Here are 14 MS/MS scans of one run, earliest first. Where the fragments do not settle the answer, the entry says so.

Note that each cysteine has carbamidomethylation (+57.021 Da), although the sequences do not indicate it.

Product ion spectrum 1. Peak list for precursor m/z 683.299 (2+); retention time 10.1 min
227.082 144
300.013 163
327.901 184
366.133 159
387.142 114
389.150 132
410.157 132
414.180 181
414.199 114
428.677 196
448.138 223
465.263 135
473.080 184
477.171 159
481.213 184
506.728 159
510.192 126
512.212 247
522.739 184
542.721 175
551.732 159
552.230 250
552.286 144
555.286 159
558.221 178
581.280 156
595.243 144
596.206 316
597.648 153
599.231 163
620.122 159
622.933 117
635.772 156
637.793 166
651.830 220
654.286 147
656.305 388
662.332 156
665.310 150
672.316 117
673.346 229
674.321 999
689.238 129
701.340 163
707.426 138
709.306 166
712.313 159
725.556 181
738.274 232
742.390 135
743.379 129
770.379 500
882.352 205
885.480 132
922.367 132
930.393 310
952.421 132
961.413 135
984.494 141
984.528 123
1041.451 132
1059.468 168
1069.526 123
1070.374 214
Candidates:
1. DRDGNLVCECK, 90%
Chemical formula: C52H88N18O21S2; Monoisotopic mass: 1364.5813 Da
Interpreted peaks:
| m/z | ion |
|---|---|
| 596.21 | y4 |
| 558.22 | b5 |
| 770.38 | b7 |
| 930.39 | b8 |
| 1059.47 | b9 |
| 961.41 | y8-H2O |
| 481.21 | y8-H2O^2+ |
| 654.29 | b6-NH3 |
| 1041.45 | b9-H2O |

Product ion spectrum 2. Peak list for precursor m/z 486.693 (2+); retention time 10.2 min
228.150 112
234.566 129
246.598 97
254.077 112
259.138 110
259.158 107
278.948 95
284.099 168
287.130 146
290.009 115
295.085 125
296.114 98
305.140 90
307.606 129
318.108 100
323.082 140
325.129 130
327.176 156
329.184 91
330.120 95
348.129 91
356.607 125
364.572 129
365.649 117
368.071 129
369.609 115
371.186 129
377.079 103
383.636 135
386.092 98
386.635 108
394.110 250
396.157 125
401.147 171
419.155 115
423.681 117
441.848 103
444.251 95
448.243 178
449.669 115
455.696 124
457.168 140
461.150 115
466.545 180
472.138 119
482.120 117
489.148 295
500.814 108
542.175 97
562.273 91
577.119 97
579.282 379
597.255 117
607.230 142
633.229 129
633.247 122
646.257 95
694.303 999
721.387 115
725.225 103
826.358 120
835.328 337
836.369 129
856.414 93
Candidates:
1. M(ox)MDMTAEK, 60%
2. MM(ox)DMTAEK, 30%
Same sequence; the site is what is uncertain.
Interpreted peaks under the best match:
| m/z | ion |
|---|---|
| 448.24 | y4 |
| 579.28 | y5 |
| 694.30 | y6 |
| 394.11 | b3 |
| 329.18 | y3-H2O |
| 461.15 | b4-CH4SO |

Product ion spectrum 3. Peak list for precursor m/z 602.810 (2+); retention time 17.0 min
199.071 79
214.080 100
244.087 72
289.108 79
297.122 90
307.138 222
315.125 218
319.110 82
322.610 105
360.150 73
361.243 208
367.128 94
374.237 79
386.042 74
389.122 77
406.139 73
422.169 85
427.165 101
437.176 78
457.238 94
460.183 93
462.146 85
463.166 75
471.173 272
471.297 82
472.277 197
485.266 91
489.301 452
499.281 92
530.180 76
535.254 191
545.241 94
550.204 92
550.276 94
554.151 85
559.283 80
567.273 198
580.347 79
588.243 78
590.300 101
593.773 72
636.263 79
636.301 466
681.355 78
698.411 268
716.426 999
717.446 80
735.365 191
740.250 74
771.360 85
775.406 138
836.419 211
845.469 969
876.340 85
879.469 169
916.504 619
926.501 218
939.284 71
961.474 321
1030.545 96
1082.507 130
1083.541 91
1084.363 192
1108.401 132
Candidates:
1. SSNAENIQTIK, 99%
Chemical formula: C49H85N15O20; Monoisotopic mass: 1203.6095 Da
Interpreted peaks:
| m/z | ion |
|---|---|
| 361.24 | y3 |
| 489.30 | y4 |
| 716.43 | y6 |
| 845.47 | y7 |
| 916.50 | y8 |
| 1030.55 | y9 |
| 360.15 | b4 |
| 472.28 | y4-NH3 |
| 698.41 | y6-H2O |
| 457.24 | int NIQT |

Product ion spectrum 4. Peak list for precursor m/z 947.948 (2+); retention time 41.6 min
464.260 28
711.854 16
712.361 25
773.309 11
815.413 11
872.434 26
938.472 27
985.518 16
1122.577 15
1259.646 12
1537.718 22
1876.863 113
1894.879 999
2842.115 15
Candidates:
1. ELDDYHHLGHVDAAFR, 90%
Chemical formula: C84H119N25O26; Monoisotopic mass: 1893.8758 Da
Interpreted peaks:
| m/z | ion |
|---|---|
| 464.26 | y4 |
| 815.41 | y7 |
| 872.43 | y8 |
| 985.52 | y9 |
| 1122.58 | y10 |
| 1259.65 | y11 |
| 711.85 | y12^2+ |
| 1537.72 | y13 |
| 773.31 | b6 |
| 1894.88 | precursor |
| 712.36 | y12^2+ 13C |

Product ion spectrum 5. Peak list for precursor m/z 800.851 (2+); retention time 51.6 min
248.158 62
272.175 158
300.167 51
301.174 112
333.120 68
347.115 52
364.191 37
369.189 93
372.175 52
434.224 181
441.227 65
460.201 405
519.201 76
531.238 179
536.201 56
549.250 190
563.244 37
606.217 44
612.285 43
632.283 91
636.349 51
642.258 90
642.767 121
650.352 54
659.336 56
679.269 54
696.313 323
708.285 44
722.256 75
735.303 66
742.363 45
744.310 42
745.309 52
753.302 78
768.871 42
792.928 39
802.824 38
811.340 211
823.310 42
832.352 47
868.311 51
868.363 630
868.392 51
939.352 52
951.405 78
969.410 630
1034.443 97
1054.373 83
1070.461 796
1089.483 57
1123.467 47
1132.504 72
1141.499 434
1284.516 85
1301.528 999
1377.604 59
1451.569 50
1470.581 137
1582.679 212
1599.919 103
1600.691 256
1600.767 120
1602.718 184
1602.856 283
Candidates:
1. LWCATTGDFDADTK, 99%
Chemical formula: C69H101N17O25S; Monoisotopic mass: 1599.6875 Da
Interpreted peaks:
| m/z | ion |
|---|---|
| 248.16 | y2 |
| 434.22 | y4 |
| 549.25 | y5 |
| 696.31 | y6 |
| 811.34 | y7 |
| 868.36 | y8 |
| 969.41 | y9 |
| 1070.46 | y10 |
| 1141.50 | y11 |
| 1301.53 | y12 |
| 744.31 | y13^2+ |
| 300.17 | b2 |
| 460.20 | b3 |
| 531.24 | b4 |
| 632.28 | b5 |
| 951.41 | y9-H2O |
| 1284.52 | y12-NH3 |
| 642.26 | y12-H2O^2+ |
| 1470.58 | y13-NH3 |
| 735.30 | y13-H2O^2+ |
| 1034.44 | b9-H2O |
| 272.18 | a2 |
| 1600.69 | precursor |
| 333.12 | int CAT |
| 347.12 | int WC |
| 519.20 | int WCAT |

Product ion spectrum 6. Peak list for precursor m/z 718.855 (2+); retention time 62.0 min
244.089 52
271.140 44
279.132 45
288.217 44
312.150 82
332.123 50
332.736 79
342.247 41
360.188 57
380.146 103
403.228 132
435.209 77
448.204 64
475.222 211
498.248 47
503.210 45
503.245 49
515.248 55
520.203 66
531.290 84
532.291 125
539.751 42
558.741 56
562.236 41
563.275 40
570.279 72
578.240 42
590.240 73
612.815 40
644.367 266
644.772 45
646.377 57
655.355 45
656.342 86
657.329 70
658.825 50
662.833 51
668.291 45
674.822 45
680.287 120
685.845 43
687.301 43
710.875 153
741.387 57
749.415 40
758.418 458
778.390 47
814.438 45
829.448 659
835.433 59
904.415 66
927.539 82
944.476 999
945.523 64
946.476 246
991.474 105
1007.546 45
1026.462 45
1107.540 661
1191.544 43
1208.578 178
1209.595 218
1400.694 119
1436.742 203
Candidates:
1. DLTYDANLQDLR, 99%
Chemical formula: C61H97N17O23; Monoisotopic mass: 1435.6943 Da
Interpreted peaks:
| m/z | ion |
|---|---|
| 403.23 | y3 |
| 531.29 | y4 |
| 644.37 | y5 |
| 758.42 | y6 |
| 829.45 | y7 |
| 944.48 | y8 |
| 1107.54 | y9 |
| 1208.58 | y10 |
| 741.39 | y6-NH3 |
| 1191.54 | y10-NH3 |
| 312.15 | b3-H2O |
| 475.22 | b4-H2O |
| 590.24 | b5-H2O |
| 380.15 | int TYD |

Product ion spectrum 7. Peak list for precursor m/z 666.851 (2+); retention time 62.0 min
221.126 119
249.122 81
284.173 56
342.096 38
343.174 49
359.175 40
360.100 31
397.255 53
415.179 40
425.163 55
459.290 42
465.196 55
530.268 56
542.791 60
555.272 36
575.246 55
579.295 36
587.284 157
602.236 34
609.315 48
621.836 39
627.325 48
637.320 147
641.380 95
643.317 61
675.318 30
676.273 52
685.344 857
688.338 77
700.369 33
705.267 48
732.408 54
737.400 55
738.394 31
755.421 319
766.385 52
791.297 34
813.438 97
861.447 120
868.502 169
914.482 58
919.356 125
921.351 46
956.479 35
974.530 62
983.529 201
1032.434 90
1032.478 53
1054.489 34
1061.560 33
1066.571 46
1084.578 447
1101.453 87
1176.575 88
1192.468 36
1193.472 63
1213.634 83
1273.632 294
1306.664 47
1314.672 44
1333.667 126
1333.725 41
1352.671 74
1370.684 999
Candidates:
1. TFTDINMLLHK, 99%
Chemical formula: C60H97N15O17S; Monoisotopic mass: 1331.6908 Da
Interpreted peaks:
| m/z | ion |
|---|---|
| 284.17 | y2 |
| 397.26 | y3 |
| 641.38 | y5 |
| 755.42 | y6 |
| 868.50 | y7 |
| 983.53 | y8 |
| 1084.58 | y9 |
| 542.79 | y9^2+ |
| 249.12 | b2 |
| 465.20 | b4 |
| 738.39 | y6-NH3 |
| 1066.57 | y9-H2O |
| 1213.63 | y10-H2O |
| 221.13 | a2 |
| 359.18 | int INM |

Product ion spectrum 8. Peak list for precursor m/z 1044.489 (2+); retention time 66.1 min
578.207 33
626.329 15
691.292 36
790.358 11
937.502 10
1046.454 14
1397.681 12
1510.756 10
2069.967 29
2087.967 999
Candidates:
1. (pyro)-QSSEYLVSCNPLTHVNEK, 90%
Chemical formula: C89H138N24O32S; Monoisotopic mass: 2086.9630 Da
Interpreted peaks:
| m/z | ion |
|---|---|
| 626.33 | y5 |
| 937.50 | y8 |
| 1397.68 | y12 |
| 1510.76 | y13 |
| 578.21 | b5 |
| 691.29 | b6 |
| 790.36 | b7 |
| 2087.97 | precursor |

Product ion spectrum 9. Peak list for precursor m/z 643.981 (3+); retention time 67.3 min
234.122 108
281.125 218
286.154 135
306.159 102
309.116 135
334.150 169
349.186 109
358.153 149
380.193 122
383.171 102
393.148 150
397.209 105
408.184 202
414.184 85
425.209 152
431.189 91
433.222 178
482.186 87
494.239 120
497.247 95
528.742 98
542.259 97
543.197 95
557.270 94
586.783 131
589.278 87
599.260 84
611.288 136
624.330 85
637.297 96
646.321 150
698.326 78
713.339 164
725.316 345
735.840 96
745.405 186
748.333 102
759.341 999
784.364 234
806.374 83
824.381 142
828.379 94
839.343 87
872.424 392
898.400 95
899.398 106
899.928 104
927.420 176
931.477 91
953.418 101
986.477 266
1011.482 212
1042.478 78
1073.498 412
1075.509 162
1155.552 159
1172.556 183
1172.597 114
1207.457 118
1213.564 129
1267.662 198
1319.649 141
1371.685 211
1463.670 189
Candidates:
1. GGPNVWFVSNIDGTHMAK, 90%
Chemical formula: C86H128N24O25S; Monoisotopic mass: 1928.9203 Da
Interpreted peaks:
| m/z | ion |
|---|---|
| 349.19 | y3 |
| 759.34 | y7 |
| 872.42 | y8 |
| 986.48 | y9 |
| 1073.50 | y10 |
| 1172.56 | y11 |
| 586.78 | y11^2+ |
| 1319.65 | y12 |
| 425.21 | b5 |
| 611.29 | b6 |
| 528.74 | y10-NH3^2+ |
| 1155.55 | y11-NH3 |
| 899.93 | y16-NH3^2+ |
| 309.12 | b4-NH3 |
| 408.18 | b5-NH3 |
| 927.42 | b9-NH3 |
| 433.22 | int VWF |
| 497.25 | int PNVW |

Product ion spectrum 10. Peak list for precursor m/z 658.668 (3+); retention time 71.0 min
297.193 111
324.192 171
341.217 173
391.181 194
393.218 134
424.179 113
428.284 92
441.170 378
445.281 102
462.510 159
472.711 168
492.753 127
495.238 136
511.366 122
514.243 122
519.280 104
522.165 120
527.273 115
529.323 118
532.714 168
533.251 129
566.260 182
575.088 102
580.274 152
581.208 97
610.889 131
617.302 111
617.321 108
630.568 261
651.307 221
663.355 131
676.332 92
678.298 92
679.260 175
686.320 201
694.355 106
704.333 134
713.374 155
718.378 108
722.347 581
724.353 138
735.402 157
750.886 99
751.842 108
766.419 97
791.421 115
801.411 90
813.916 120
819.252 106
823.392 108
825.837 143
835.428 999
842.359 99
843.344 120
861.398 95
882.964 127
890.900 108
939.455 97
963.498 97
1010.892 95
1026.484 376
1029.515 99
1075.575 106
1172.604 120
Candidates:
1. DHTSPLAIISGM(ox)QYPLSK, 90%
Chemical formula: C87H140N22O28S; Monoisotopic mass: 1972.9928 Da
Interpreted peaks:
| m/z | ion |
|---|---|
| 735.40 | y6 |
| 939.46 | y8 |
| 1026.48 | y9 |
| 441.17 | b4 |
| 651.31 | b6 |
| 722.35 | b7 |
| 835.43 | b8 |
| 718.38 | y6-NH3 |
| 1075.58 | y10-CH4SO |
| 704.33 | b7-H2O |

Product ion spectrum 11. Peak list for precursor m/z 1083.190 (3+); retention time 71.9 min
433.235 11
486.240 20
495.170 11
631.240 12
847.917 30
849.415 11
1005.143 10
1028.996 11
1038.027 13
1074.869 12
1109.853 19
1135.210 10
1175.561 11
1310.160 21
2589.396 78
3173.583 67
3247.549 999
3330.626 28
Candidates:
1. SFGDSHPSVLFPPGQPSPDNLQAICLHSSR, 60%
Interpreted peaks:
| m/z | ion |
|---|---|
| 486.24 | y4 |
| 847.92 | y15^2+ |
| 631.24 | b6 |
| 1029.00 | y19-NH3^2+ |
| 3247.55 | precursor |

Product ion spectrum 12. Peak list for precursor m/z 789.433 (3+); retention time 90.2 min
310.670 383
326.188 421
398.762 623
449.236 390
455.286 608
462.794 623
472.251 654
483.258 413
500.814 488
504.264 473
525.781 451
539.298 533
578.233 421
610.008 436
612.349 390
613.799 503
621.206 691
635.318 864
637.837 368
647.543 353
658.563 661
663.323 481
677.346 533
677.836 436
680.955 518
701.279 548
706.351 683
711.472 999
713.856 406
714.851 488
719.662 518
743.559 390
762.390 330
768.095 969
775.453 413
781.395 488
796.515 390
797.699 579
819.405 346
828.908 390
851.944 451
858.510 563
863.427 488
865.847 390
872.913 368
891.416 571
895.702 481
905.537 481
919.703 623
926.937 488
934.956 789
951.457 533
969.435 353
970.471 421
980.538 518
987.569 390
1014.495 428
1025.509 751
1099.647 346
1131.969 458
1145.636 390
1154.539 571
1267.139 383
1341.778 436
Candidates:
1. GSIRYEFATEILQM(ox)PIQLLK, 90%
Chemical formula: C108H176N26O31S; Monoisotopic mass: 2365.2716 Da
Interpreted peaks:
| m/z | ion |
|---|---|
| 711.47 | y6 |
| 858.51 | y7 |
| 1099.65 | y9 |
| 1341.78 | y11 |
| 706.35 | b6 |
| 1025.51 | b9 |
| 1154.54 | b10 |
| 819.41 | b14-H2O^2+ |
| 768.10 | precursor-CH4SO^3+ |

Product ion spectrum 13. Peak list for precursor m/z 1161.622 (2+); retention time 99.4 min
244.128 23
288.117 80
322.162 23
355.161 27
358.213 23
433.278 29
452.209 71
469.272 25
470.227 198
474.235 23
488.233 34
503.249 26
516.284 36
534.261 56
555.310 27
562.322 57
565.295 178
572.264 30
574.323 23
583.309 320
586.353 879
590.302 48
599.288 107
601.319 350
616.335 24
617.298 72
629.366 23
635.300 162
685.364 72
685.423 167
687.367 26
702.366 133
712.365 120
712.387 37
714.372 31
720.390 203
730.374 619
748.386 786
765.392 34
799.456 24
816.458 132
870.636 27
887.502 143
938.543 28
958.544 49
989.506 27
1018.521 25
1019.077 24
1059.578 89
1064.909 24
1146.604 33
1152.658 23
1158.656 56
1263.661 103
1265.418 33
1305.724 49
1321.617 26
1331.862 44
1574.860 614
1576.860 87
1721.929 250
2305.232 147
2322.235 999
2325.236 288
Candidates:
1. ADTLSLFPATFVTAAMVPLATGK, 99%
Chemical formula: C107H172N24O31S; Monoisotopic mass: 2321.2341 Da
Interpreted peaks:
| m/z | ion |
|---|---|
| 586.35 | y6 |
| 685.42 | y7 |
| 816.46 | y8 |
| 887.50 | y9 |
| 958.54 | y10 |
| 1059.58 | y11 |
| 1158.66 | y12 |
| 1305.72 | y13 |
| 1574.86 | y16 |
| 1721.93 | y17 |
| 288.12 | b3 |
| 488.23 | b5 |
| 601.32 | b6 |
| 748.39 | b7 |
| 1263.66 | b12 |
| 358.21 | y4-H2O |
| 470.23 | b5-H2O |
| 583.31 | b6-H2O |
| 730.37 | b7-H2O |
| 720.39 | a7 |
| 2322.24 | precursor |
| 244.13 | int TAA |
| 516.28 | int PATFV |

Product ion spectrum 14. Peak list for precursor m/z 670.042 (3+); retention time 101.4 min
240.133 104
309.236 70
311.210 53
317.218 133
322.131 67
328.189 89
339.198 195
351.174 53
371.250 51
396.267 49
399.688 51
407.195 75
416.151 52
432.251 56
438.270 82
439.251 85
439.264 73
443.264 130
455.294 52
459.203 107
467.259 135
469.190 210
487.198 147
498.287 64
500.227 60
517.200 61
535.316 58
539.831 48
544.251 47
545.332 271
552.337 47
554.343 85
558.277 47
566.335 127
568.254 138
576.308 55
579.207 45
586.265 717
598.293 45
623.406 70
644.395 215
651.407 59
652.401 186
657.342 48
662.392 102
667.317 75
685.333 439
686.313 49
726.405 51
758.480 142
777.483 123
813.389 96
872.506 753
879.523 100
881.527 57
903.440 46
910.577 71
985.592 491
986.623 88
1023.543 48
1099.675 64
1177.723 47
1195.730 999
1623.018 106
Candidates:
1. SCPAAVVQPLLDLVIDGLK, 99%
Chemical formula: C90H154N22O27S; Monoisotopic mass: 2007.1074 Da
Interpreted peaks:
| m/z | ion |
|---|---|
| 317.22 | y3 |
| 432.25 | y4 |
| 545.33 | y5 |
| 644.40 | y6 |
| 872.51 | y8 |
| 985.59 | y9 |
| 1195.73 | y11 |
| 662.39 | y12^2+ |
| 487.20 | b5 |
| 586.27 | b6 |
| 685.33 | b7 |
| 813.39 | b8 |
| 1023.54 | b10 |
| 1177.72 | y11-H2O |
| 469.19 | b5-H2O |
| 568.25 | b6-H2O |
| 667.32 | b7-H2O |
| 459.20 | a5 |
| 657.34 | a7 |
| 240.13 | int PAA |
| 328.19 | int DLV |
| 438.27 | int VQPL |
| 552.34 | int PLLDL |
| 651.41 | int PLLDLV |

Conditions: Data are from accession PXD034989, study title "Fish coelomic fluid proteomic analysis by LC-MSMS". Digestion was done with trypsin. MS/MS acquired on timsTOF Pro.